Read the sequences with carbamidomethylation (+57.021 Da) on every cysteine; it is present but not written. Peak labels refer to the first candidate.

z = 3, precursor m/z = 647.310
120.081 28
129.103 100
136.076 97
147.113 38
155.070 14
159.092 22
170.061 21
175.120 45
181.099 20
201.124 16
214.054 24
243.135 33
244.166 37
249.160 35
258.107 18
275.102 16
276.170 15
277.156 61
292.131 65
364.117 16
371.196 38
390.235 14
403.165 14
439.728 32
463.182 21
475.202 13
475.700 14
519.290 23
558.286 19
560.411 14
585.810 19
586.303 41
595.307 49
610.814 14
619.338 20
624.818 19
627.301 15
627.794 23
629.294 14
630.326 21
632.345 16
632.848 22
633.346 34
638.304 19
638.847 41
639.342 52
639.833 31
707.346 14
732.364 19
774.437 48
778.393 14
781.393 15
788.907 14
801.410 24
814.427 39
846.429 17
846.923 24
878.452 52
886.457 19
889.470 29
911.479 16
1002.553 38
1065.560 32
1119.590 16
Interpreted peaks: y1 147.113, y2 244.166, y6 781.393, y7 878.452, y7(2+) 439.728, y13(2+) 732.364, y14(2+) 788.907, y15(2+) 846.429, b3 364.117, b9(2+) 475.202, y1-H2O 129.103, y15-CH4SO(2+) 814.427, Y immonium 136.076, b9(2+) iso1 475.700, y15(2+) iso1 846.923
Ranking: {"TM(ox)DIGGDKDLPYM(ox)NLPK": "confident, 99%"}
Mods: oxidation on M2 and oxidation on M13
Chemical formula: C83H134N20O29S2
Bonds covered: 8 of 16
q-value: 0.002
Neutral mass: 1938.908 Da
Order taken from the database: T1-M2, G5-D9, Y12-L15

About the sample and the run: The protease used was trypsin. The peptide ions were fragmented by HCD; the mass spectrometer was LTQ Orbitrap Elite.